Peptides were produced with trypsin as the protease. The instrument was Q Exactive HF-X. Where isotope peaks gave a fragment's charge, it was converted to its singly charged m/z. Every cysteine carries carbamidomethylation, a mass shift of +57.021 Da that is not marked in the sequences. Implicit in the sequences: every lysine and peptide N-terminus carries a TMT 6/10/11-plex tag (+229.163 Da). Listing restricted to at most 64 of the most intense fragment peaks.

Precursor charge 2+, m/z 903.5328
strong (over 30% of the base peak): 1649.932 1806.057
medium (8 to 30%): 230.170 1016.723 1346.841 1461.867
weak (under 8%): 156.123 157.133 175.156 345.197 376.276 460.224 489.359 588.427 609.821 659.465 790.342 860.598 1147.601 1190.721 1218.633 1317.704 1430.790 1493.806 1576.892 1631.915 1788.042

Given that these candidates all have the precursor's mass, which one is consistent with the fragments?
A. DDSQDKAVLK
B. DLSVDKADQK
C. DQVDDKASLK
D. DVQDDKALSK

The answer is A. Match counts for b and y ions: 15 for A, 4 for B, 6 for C and 4 for D.

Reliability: firm
Labelled peaks: [(230.170, "tag ion"), (345.197, "b1"), (376.276, "y1"), (460.224, "b2"), (489.359, "y2"), (588.427, "y3"), (609.821, "b7(2+)"), (659.465, "y4"), (790.342, "b5"), (1016.723, "y5"), (1147.601, "b6"), (1218.633, "b7"), (1317.704, "b8"), (1346.841, "y8"), (1430.790, "b9"), (1461.867, "y9"), (1806.057, "prec")]